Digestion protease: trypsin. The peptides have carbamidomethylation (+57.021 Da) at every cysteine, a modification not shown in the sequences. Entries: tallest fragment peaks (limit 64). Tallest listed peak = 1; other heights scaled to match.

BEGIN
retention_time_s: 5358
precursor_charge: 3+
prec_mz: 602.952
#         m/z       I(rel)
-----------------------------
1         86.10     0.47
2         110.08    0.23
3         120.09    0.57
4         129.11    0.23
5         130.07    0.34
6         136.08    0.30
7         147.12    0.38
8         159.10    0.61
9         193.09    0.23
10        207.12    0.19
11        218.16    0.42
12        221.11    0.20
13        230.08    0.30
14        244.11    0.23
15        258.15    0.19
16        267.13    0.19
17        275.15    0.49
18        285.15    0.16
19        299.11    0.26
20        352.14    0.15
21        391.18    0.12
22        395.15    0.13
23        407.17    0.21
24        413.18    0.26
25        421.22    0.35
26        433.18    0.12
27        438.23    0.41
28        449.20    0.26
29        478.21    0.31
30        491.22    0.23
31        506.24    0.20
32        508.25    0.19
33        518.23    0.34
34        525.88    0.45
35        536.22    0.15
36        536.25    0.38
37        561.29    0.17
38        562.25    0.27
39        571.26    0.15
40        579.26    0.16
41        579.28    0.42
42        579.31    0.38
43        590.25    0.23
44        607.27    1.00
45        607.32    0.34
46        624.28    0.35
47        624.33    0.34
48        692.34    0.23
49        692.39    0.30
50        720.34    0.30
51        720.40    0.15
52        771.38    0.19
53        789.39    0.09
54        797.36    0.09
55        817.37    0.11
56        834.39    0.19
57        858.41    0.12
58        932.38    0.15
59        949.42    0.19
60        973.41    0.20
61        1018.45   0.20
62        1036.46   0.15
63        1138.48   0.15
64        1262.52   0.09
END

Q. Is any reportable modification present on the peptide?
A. No modification to report.

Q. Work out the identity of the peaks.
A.
| m/z | ion |
|---|---|
| 129.11 | a1 |
| 218.16 | y2 |
| 407.17 | int WGY |
| 421.22 | a3 |
| 438.23 | y4 |
| 449.20 | b3 |
| 478.21 | y8-H2O++ |
| 508.25 | a4 |
| 518.23 | b4-H2O |
| 536.22 | int DSFW |
| 536.25 | b4 |
| 579.28 | a5 |
| 590.25 | b5-NH3 |
| 607.27 | b5 |
| 624.33 | y5 |
| 720.34 | b6 |
| 771.38 | y6 |
| 817.37 | b7-NH3 |
| 834.39 | b7 |
| 858.41 | y7 |
| 932.38 | b8-NH3 |
| 949.42 | b8 |
| 973.41 | y8 |
| 1018.45 | b9-H2O |
| 1036.46 | b9 |

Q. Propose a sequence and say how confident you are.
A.
1) RYESALNDSFWGYAK (near certain)